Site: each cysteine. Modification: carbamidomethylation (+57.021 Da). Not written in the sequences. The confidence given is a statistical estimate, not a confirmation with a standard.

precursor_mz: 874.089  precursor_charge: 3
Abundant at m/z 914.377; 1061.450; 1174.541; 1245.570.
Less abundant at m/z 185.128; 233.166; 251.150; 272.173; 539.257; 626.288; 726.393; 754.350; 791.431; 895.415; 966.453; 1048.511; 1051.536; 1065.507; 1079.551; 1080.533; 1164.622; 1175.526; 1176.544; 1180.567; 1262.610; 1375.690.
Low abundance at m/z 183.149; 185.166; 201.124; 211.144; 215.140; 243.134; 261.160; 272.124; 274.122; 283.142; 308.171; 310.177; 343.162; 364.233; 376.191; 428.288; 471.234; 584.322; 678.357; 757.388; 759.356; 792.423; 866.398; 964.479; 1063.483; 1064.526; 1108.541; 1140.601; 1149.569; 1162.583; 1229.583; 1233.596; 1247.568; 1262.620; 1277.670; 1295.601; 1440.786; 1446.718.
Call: LHIAQDINQDNLALFCQSYNSR (0.99)
Modified residues: only the fixed ones
Theoretical neutral mass: 2619.2500 Da
Backbone bonds with an ion: 13 of 21
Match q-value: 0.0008
Precursor neutral mass: 2619.245 Da
Ions assigned: {"185.128": "int(IA)", "233.166": "int(LF-CO)", "251.150": "b2", "261.160": "int(LF)", "343.162": "int(DIN)", "364.233": "b3", "376.191": "y3", "539.257": "y4", "626.288": "y5", "678.357": "b6", "754.350": "y6", "791.431": "b7", "914.377": "y7", "1061.450": "y8", "1174.541": "y9", "1176.544": "y20-H2O 2+", "1245.570": "y10", "1262.610": "b11", "1375.690": "b12", "1446.718": "b13"}

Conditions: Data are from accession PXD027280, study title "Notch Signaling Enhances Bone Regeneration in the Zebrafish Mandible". The sample material stems from Danio rerio. Conditions of this sample: material: regenerating mandible tissue. Enzymatic digestion was performed using trypsin. Analysis was carried out on Q Exactive HF. Fragments with a clear isotope pattern were recalculated as singly charged ions.